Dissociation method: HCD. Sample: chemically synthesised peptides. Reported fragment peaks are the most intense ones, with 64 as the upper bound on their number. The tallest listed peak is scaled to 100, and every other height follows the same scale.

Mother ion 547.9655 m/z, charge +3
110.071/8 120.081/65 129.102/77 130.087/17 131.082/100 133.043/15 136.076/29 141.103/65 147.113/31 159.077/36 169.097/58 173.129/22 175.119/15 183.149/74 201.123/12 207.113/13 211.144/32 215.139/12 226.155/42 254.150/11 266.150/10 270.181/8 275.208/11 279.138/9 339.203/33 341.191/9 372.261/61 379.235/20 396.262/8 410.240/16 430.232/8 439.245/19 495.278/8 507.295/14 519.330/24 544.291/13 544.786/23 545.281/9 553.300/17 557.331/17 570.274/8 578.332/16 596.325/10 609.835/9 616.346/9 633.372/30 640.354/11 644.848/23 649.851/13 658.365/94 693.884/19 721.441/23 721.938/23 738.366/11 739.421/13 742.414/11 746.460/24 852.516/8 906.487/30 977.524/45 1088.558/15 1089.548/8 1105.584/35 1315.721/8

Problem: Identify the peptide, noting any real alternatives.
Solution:
#1 SAPAPIQAC(cam)LNFPKK (high, 99%)

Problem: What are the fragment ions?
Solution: a2 = 131.082; y11^2+ = 658.365; y1-H2O = 129.102; int(PI-CO) = 183.149; Imm-F = 120.081; int(AP-CO) = 141.103; y3 = 372.261; int(AP) = 169.097; y8 = 977.524; int(PK) = 226.155; b2 = 159.077; y9 = 1105.584; int(PIQ) = 339.203; int(PI) = 211.144; y1 = 147.113; y5 = 633.372; y7 = 906.487; y6 = 746.460; y4 = 519.330; y9-NH3^2+ = 544.786; int(PAPI) = 379.235; y12^2+ = 693.884; y1-NH3 = 130.087; y9^2+ = 553.300; int(PAPIQA) = 578.332; int(APIQ) = 410.240; y9-NH3 = 1088.558; Imm-C(cam) = 133.043; int(PAPIQ) = 507.295; y11-NH3^2+ = 649.851; y2 = 275.208; y13^2+ = 742.414; int(PAP) = 266.150; y5-NH3 = 616.346; y10^2+ = 609.835; int(PIQAC(cam)) = 570.274; y11 = 1315.721; y13^3+ = 495.278